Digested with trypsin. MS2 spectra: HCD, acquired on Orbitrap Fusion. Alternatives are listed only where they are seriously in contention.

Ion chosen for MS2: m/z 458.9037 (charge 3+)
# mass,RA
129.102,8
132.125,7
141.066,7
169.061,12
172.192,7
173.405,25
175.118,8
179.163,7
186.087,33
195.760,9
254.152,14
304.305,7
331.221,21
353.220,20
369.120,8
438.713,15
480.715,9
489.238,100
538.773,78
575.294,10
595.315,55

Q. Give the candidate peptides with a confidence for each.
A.
1) ANLVTSVDEDRR (0.99)

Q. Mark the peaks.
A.
169.061: b2-NH3+
175.118: y1+
186.087: b2+
331.221: y2+
438.713: y7++
489.238: y8++
538.773: y9++
575.294: y4+
595.315: y10++

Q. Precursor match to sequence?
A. The m/z calculates to 458.9039, so the error is -0.5 ppm.